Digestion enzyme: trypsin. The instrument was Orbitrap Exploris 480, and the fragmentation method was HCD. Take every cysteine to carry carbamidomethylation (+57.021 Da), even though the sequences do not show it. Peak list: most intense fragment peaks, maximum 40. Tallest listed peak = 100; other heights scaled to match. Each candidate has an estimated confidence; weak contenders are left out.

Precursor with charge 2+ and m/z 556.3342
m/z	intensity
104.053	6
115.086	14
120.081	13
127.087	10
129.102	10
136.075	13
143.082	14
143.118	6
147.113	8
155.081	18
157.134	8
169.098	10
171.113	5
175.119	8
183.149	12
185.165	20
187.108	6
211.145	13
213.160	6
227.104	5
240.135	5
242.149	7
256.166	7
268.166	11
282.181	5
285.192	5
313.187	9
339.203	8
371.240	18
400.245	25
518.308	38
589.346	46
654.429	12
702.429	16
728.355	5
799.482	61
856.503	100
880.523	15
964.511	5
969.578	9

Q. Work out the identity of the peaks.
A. 175.12 y1; 371.24 y3; 518.31 y4; 589.35 y5; 702.43 y6; 799.48 y7; 400.25 y7(2+); 856.50 y8; 969.58 y9; 143.08 b2; 256.17 b3; 313.19 b4; 115.09 a2; 285.19 a4; 127.09 int GP-CO; 143.12 int IG-CO; 155.08 int GP; 171.11 int IG; 183.15 int PL-CO; 211.15 int PL; 242.15 int AIG; 268.17 int IGP; 282.18 int PLA; 339.20 int AIGP; 120.08 Imm-F

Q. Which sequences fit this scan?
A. AAIGPLAFPVR
Reliability: secure

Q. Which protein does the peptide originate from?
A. 4-diphosphocytidyl-2-C-methyl-D-erythritol kinase (ispE, Q1MKS2, Rhizobium johnstonii), residues 93 to 103.

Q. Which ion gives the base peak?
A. m/z 856.503 is assigned as y8, that is, the last 8 residues (GPLAFPVR), charge 1+.

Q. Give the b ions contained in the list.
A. b2, b3 and b4.

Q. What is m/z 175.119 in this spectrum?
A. The annotation at m/z 175.119 is y1, which stands for the last residue (R), charge 1+.